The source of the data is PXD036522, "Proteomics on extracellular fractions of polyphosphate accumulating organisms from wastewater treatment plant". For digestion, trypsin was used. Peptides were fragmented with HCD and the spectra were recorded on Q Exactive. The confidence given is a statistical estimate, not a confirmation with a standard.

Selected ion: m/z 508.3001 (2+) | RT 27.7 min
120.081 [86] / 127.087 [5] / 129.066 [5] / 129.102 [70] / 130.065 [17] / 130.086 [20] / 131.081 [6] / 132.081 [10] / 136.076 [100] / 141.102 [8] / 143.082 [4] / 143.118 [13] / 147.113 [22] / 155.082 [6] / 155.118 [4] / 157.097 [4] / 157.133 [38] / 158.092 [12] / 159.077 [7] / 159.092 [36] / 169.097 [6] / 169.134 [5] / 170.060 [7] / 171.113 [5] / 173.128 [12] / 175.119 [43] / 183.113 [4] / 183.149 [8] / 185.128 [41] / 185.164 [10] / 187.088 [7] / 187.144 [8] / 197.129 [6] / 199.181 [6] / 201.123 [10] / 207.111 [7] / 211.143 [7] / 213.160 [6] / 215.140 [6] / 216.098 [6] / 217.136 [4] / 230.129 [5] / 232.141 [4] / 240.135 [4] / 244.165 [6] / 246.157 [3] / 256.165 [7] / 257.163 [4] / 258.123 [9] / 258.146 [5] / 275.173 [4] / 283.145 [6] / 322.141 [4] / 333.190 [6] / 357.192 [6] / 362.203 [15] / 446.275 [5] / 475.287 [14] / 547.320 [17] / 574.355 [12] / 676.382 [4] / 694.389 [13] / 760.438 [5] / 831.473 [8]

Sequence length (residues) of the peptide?
The peptide has 9 residues.

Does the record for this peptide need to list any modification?
The answer is no.

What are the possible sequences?
* LAAWVLSQK	high, 99%

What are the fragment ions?
147.113: y1 | 275.173: y2 | 362.203: y3 | 475.287: y4 | 574.355: y5 | 760.438: y6 | 831.473: y7 | 185.128: b2 | 256.165: b3 | 129.102: y1-H2O | 130.086: y1-NH3 | 257.163: y2-H2O | 258.146: y2-NH3 | 157.133: a2 | 357.192: AWV internal | 159.092: W immonium